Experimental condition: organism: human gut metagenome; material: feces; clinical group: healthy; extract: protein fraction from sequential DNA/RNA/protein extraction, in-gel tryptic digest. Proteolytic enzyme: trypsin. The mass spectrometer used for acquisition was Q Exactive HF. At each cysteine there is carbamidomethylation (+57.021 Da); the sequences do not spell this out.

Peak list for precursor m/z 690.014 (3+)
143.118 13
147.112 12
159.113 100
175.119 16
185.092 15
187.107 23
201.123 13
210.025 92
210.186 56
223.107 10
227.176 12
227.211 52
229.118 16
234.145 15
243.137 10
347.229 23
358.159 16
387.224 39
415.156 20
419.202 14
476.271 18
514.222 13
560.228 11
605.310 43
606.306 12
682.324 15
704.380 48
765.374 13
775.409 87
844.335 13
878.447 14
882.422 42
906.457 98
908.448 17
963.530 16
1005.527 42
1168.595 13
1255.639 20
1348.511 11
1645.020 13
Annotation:
147.11	y1
234.15	y2
347.23	y3
476.27	y4
605.31	y5
704.38	y6
775.41	y7
906.46	y8
1005.53	y9
1168.60	y10
1255.64	y11
187.11	b2
682.32	b9-H2O
882.42	b11-H2O
159.11	a2
201.12	int. LS
229.12	int. VE
358.16	int. VEE
Ranking:
1. SVGGAGGDVLSYVMAVEELSK (almost certain)
Mods: none
Chemical formula: C89H146N22O32S
Calculated monoisotopic mass: 2067.0194 Da
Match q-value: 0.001
Residues the ladder does not order: S1-V2, G3-L10